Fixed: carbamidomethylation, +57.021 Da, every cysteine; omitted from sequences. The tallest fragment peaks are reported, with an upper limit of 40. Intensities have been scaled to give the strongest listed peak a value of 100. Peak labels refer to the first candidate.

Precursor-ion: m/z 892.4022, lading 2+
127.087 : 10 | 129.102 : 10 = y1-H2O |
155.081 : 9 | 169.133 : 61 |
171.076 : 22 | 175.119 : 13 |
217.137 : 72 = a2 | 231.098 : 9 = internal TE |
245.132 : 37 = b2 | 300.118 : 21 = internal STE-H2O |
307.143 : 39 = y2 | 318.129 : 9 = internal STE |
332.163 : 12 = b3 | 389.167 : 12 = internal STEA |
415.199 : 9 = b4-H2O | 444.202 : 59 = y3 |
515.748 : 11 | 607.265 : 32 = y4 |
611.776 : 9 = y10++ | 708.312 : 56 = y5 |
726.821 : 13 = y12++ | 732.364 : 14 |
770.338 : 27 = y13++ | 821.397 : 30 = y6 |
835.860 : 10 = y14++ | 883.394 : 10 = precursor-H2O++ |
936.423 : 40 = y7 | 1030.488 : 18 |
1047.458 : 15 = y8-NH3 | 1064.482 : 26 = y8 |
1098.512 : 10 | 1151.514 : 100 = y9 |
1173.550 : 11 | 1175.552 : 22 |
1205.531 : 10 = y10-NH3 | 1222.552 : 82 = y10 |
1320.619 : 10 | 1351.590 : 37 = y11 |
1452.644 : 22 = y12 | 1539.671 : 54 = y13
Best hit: LMSTEASQN[Deamidated]ITYHCK
Assignment confidence: confident, 99%
Molecular formula: C74H118N20O27S2 | Theoretical neutral mass: 1782.7917 Da | Error: -1.0 ppm | From protein: Collagen alpha-1(I) chain (COL1A1, P02452) | Location: 1357-1371 | Order taken from the database: C14-K15

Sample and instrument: Material from Homo sapiens was analysed. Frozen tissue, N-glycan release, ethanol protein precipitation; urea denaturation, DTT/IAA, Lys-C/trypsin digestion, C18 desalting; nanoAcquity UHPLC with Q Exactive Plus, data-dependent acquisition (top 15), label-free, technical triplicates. Recorded for this sample: material: lung tissue; clinical group: lung adenocarcinoma tumor; method: nanoLC-MS/MS, Q Exactive Plus, data-dependent, label-free. The enzyme used for digestion was trypsin. These are HCD spectra.